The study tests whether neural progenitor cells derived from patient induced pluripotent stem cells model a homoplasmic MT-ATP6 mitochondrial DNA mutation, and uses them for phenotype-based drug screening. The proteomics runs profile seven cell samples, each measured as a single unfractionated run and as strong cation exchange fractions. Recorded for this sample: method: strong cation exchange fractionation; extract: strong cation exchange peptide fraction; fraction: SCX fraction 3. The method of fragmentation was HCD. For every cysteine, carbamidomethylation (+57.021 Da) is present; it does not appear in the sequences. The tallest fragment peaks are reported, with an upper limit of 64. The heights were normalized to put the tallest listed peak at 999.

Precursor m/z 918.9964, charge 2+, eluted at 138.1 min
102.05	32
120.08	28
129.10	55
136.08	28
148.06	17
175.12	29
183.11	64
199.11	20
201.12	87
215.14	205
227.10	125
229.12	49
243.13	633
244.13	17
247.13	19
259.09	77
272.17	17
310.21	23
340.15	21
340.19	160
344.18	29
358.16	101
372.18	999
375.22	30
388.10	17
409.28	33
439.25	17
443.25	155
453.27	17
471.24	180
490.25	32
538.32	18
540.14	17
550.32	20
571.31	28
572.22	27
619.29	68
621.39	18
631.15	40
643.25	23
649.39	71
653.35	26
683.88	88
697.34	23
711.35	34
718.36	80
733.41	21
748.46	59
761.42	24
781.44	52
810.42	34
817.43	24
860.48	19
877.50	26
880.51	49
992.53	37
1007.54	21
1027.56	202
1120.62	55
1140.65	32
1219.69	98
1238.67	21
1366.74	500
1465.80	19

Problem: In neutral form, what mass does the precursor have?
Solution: Evaluating 2 × (m/z − 1.00728) gives 1835.978 Da.

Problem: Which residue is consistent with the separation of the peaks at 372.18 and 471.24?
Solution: Subtraction gives 99.06, which matches the residue mass of valine (V) (99.07).

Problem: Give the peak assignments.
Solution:
102.05  E immonium
148.06  y1
199.11  int PE-CO
215.14  a2
227.10  int PE
229.12  y2-H2O
243.13  b2
244.13  int DK
247.13  y2
259.09  int EE
310.21  int PLV
340.15  int EEV-H2O
340.19  int PEL
344.18  a3
358.16  int EEV
372.18  b3
375.22  y3
409.28  int PLVV
439.25  int VPEL
443.25  a4
453.27  int ELPL
471.24  b4
490.25  y4
538.32  int PLVVE
550.32  int PELPL
619.29  y5
649.39  int PELPLV
653.35  int PLVVED
683.88  y12++
697.34  b6
718.36  y6
733.41  y13++
810.42  b7
817.43  y7
1027.56  y9
1140.65  y10
1366.74  y12
1465.80  y13

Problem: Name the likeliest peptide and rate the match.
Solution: {"IEEVPELPLVVEDKVE": "99%"}

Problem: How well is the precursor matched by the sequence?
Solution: theoretical_mz=918.9957; error=+0.8 ppm.

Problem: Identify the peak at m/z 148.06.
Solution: It is y1 at m/z 148.06: the last residue (E), charge 1+.

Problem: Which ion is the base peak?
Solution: The ion observed at m/z 372.18 is b3. It represents the first 3 residues (IEE), charge 1+.